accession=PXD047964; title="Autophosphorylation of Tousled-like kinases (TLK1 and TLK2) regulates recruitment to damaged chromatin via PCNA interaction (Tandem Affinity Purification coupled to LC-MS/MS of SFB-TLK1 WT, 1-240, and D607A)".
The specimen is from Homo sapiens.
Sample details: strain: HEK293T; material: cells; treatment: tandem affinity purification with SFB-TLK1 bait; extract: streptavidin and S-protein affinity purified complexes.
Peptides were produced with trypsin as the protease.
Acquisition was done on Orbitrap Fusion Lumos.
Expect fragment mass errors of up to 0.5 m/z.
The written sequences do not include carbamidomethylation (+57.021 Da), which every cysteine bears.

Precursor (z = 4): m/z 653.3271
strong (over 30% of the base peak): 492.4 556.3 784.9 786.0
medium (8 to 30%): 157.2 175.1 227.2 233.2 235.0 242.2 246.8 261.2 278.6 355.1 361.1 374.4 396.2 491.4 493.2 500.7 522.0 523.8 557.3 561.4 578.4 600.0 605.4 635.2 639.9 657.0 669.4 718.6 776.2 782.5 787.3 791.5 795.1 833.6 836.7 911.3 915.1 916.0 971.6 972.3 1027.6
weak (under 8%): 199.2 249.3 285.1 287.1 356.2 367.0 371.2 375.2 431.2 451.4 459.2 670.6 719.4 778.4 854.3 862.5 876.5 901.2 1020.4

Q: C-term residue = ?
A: R, that is, arginine.

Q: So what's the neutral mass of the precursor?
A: Computed: 2609.279 Da. Method: (m/z − 1.00728) × 4.

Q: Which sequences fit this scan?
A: KEDRFDVHQLANDPYLLPHM[Oxidation]R (prob. 0.98)

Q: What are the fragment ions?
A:
* 157.2 = y1-H2O+
* 175.1 = y1+
* 355.1 = b3-H2O+
* 396.2 = b6++
* 459.2 = y3+
* 522.0 = y8++
* 523.8 = b13+++
* 556.3 = y4+
* 557.3 = y4+ M+1
* 578.4 = b9++
* 635.2 = b10++
* 669.4 = y5+
* 782.5 = y6+
* 784.9 = b13++
* 791.5 = b6+
* 833.6 = b14++
* 862.5 = a7+
* 915.1 = b15++
* 971.6 = b16++
* 1027.6 = b8+

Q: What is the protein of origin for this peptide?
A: Serine/threonine-protein kinase tousled-like 1 (TLK1, Q9UKI8), residues 719 to 739.

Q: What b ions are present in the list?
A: b6, b8, b9, b10, b13, b14, b15 and b16.